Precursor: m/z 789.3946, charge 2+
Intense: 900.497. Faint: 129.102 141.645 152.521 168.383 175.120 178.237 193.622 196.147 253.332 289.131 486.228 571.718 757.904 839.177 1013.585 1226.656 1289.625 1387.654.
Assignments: [(175.12, "y1"), (900.50, "y7"), (1013.59, "y8"), (289.13, "b2")]
Sequence: KC[Carbamidomethyl]EM[Oxidation]IPIEWVTR (90%)
PTMs: carbamidomethylation on C2 and oxidation on M4 | Elemental formula: C69H112N18O20S2 | Calculated mass: 1576.7742 Da | Error: +0.3 ppm | Protein: Multifunctional protein ADE2 (LOC113494584, A0A7E5VKG6) | Residues: 93-104 | Order taken from the database: K1-C2, E3-M4, P6-T11

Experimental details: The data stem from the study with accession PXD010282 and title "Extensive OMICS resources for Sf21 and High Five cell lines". Organisms in this study: Spodoptera frugiperda and Trichoplusia ni. Experimental condition: strain: High Five; material: cells; extract: tryptic peptides, high pH reversed-phase prefractionated; method: MaxQuant Andromeda peak list, HCD FTMS. The enzyme used for digestion was trypsin. Charge deconvolution was applied to those fragments whose charge was readable.